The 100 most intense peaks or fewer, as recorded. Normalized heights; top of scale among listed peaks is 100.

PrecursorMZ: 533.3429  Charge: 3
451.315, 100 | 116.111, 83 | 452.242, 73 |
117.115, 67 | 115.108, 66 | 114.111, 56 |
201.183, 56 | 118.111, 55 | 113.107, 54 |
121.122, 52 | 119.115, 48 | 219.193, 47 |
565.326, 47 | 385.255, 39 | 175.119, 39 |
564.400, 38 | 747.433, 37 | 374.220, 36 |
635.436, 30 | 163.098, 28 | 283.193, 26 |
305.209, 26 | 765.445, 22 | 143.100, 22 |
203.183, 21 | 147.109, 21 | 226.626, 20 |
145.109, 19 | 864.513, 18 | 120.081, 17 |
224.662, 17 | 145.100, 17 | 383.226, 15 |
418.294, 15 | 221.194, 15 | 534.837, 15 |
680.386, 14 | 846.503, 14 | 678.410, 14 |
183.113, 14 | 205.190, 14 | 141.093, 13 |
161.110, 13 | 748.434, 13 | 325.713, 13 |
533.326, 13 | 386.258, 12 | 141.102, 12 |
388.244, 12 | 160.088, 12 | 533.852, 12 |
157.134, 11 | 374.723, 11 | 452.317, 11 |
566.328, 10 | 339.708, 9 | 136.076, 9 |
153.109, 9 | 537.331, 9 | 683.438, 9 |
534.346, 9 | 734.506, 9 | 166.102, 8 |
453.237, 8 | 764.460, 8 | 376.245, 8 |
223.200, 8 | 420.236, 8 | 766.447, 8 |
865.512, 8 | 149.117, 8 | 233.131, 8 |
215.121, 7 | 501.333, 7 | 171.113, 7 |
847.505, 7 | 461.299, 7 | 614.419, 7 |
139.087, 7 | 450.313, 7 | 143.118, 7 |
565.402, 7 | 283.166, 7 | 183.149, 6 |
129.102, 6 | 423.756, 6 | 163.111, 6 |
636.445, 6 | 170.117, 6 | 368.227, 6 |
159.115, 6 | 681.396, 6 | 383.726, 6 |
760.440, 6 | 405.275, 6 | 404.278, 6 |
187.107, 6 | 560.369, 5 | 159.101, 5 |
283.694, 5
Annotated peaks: 451.315 y1, 564.400 y2, 635.436 y3, 734.506 y4, 452.242 b1, 565.326 b2, 678.410 b3, 765.445 b4, 864.513 b5, 501.333 b2-CH4SO, 747.433 b4-H2O, 846.503 b5-H2O, 537.331 a2, 305.209 tag ion, 113.107 reporter, 114.111 reporter, 115.108 reporter, 116.111 reporter, 117.115 reporter, 118.111 reporter, 119.115 reporter, 121.122 reporter, 452.317 y1 13C, 565.402 y2 13C, 566.328 b2 13C, 748.434 b4-H2O 13C, 766.447 b4 13C, 847.505 b5-H2O 13C, 865.512 b5 13C
Rank 1: (+304.21)-M(+15.99)IISVVALK(+304.21) (high, 99%)
Elemental formula: C59[13C]14H132N16[15N]2O18S
Theoretical neutral mass: 1597.0098 Da
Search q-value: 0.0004
Measured neutral mass: 1597.007 Da

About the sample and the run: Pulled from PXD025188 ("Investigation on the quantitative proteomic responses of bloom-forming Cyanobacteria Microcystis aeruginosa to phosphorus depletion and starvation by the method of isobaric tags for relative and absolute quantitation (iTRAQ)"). Source species: Microcystis aeruginosa. Sample conditions: strain: FACHB-905; material: cells; medium: BG-11 with varied phosphorus; time: 7 days; mixed conditions: phosphorus 5.4 mg/L (2 replicates), 0.054 mg/L (3 replicates), 0 mg/L (3 replicates); fraction: SCX fraction 5. Protease: trypsin. The mass spectrometer used was Q Exactive HF, with HCD as the fragmentation method.